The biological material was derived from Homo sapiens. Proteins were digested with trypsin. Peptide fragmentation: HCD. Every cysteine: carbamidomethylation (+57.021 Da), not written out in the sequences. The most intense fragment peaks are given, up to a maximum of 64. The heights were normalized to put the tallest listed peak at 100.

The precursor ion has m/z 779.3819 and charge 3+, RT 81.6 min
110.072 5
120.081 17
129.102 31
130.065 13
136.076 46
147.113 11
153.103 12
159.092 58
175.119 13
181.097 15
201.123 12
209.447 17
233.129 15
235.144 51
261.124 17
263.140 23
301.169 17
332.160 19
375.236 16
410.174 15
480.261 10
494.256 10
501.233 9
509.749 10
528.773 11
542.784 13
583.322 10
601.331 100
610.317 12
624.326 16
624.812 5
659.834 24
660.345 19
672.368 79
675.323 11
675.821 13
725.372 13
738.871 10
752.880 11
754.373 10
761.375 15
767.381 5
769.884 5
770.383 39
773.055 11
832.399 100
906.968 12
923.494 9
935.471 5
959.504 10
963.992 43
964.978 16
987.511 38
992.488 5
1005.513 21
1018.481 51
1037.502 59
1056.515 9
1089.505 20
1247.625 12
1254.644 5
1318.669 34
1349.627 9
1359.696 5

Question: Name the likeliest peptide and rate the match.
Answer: YVM(+15.99)GGPRPIPYAWCAPESLR (very strong)

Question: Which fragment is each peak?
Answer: 832.399 y7+ | 601.331 y5+ | 672.368 y6+ | 1037.502 y18++ | 159.092 imm. W | 1018.481 y8+ | 235.144 a2+ | 136.076 imm. Y | 963.992 y17++ | 987.511 b9+ | 1318.669 b12+ | 659.834 b12++ | 263.140 b2+ | 1089.505 y9+ | 332.160 internal PYA | 301.169 y5++ | 261.124 internal PY | 375.236 y3+ | 624.326 b11++ | 233.129 internal PY-CO | 410.174 b3+ | 175.119 y1+ | 542.784 b10++ | 675.821 y11++ isotope | 201.123 internal SL | 906.968 y15++ | 1247.625 b11+ | 752.880 b13++ | 675.323 y11++ | 494.256 b9++ | 509.749 y8++ | 583.322 y5-H2O+ | 1349.627 y11+ | 501.233 y8-NH3++ | 935.471 y16++